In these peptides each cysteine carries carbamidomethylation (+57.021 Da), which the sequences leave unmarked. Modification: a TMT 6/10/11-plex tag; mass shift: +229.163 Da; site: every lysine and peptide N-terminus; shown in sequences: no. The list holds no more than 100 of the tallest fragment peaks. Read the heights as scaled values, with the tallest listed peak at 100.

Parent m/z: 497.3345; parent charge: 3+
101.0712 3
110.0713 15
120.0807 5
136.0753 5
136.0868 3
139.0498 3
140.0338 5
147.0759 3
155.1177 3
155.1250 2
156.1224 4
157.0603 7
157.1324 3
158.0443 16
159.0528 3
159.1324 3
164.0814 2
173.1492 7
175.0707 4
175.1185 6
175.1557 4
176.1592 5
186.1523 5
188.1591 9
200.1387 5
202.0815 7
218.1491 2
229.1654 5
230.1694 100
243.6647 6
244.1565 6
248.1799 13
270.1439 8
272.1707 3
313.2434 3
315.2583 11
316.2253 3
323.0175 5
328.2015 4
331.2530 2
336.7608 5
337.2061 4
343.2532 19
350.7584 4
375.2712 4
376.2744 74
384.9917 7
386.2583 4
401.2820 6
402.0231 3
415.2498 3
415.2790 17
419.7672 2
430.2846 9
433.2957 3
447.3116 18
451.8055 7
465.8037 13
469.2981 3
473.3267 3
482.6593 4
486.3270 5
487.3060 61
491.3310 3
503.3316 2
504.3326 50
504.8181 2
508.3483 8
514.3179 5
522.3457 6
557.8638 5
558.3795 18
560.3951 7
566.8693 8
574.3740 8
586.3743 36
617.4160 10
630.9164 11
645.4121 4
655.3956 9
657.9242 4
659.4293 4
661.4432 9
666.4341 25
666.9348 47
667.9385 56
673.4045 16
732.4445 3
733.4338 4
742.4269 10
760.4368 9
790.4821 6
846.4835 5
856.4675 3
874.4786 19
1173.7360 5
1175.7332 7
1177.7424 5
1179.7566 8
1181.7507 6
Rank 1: LKETLAK
Certainty: high, 99%
Modifications: only the fixed ones
Calculated monoisotopic mass: 1488.9848 Da
Intensity explained: 30%
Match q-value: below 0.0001
Protein's organism: Mus musculus
Order not shown by the fragments: none
What each peak is: 230.1694 (cleaved tag), 315.2583 (a1), 343.2532 (b1), 350.7584 (b2++), 376.2744 (y1), 415.2790 (b3++), 430.2846 (y2-NH3), 447.3116 (y2), 465.8037 (b4++), 491.3310 (parent-H2O+++), 522.3457 (b5++), 557.8638 (b6++), 560.3951 (y3), 574.3740 (y6++), 661.4432 (y4), 790.4821 (y5)

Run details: Organism: Mus musculus. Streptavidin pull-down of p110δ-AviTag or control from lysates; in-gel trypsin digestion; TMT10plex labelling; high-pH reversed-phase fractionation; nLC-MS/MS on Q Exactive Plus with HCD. Proteins were proteolysed with trypsin. Recorded with HCD fragmentation (instrument: Q Exactive Plus).